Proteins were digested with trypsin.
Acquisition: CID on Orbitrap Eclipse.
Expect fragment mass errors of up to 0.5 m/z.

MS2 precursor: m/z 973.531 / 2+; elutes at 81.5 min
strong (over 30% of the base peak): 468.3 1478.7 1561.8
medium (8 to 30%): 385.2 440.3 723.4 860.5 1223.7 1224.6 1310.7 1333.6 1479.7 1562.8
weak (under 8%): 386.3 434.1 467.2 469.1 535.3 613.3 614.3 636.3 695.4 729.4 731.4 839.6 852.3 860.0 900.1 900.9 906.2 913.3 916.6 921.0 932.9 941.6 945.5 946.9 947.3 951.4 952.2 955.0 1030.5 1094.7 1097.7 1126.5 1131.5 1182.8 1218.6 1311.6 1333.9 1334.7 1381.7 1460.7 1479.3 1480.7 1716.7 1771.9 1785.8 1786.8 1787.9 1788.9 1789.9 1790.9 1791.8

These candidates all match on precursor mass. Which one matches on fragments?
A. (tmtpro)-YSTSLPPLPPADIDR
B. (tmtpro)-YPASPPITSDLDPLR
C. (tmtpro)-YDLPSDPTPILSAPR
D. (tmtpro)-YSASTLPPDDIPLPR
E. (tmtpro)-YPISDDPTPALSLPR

(tmtpro)-YPASPPITSDLDPLR, candidate B.

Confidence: 99%
Peak identities: 385.2 [y3], 386.3 [y3 M+1], 440.3 [a1], 468.3 [b1], 469.1 [b1 M+1], 613.3 [y5], 614.3 [y5 M+1], 636.3 [b3], 695.4 [a4], 723.4 [b4], 916.6 [y8], 1030.5 [b7], 1126.5 [y10], 1218.6 [b9], 1223.7 [y11], 1224.6 [y11 M+1], 1310.7 [y12], 1311.6 [y12 M+1], 1333.6 [b10], 1381.7 [y13], 1460.7 [y14-H2O], 1478.7 [y14], 1561.8 [b12], 1562.8 [b12 M+1], 1771.9 [b14]